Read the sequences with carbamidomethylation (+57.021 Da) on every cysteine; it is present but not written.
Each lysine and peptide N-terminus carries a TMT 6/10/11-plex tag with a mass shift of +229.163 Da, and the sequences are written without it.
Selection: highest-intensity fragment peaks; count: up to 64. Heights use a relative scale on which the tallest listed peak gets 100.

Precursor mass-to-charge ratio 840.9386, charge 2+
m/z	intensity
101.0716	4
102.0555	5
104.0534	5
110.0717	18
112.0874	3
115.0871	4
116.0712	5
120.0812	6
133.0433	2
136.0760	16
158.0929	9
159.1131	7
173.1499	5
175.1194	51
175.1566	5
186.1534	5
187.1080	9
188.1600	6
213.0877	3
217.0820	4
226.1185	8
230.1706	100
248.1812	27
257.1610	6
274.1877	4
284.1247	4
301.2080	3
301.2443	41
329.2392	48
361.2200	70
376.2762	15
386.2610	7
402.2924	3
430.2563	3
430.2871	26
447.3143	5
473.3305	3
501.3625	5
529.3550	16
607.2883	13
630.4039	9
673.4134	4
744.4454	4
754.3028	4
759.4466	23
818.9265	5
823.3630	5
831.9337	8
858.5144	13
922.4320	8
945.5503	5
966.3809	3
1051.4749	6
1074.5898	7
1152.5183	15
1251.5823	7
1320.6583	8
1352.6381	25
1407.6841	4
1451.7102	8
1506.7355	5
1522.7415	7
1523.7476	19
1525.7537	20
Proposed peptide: VTVTEVSEMDSVR
Confidence in the match: almost certain, 99%
Mods: only the fixed ones
Formula: C67[13C]4H122N17[15N]O26S
Calculated mass: 1679.8603 Da
Precursor mass error: +1.4 ppm
Intensity explained: 71%
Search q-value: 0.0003
Protein match: Epiplakin 1 (EPPK1, A0A669EMH9)
Taxon: Oreochromis niloticus
Order taken from the database: M9-D10
Ions assigned: 102.0555 = immonium E, 104.0534 = immonium M, 112.0874 = immonium R-NH3, 158.0929 = y1-NH3, 159.1131 = int. VS-CO, 175.1194 = y1, 187.1080 = int. VS, 217.0820 = int. SE, 230.1706 = intact tag, 257.1610 = y2-NH3, 274.1877 = y2, 301.2443 = a1, 329.2392 = b1, 361.2200 = y3, 402.2924 = a2, 430.2871 = b2, 501.3625 = a3, 529.3550 = b3, 607.2883 = y5, 630.4039 = b4, 759.4466 = b5, 823.3630 = y7, 831.9337 = p-H2O^2, 858.5144 = b6, 922.4320 = y8, 945.5503 = b7, 1051.4749 = y9, 1074.5898 = b8, 1152.5183 = y10, 1251.5823 = y11, 1320.6583 = b10, 1352.6381 = y12, 1407.6841 = b11

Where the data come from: The sample is from Oreochromis niloticus niloticus. Conditions of this sample: fraction: 5. enzyme=trypsin. These are HCD spectra acquired on Q Exactive.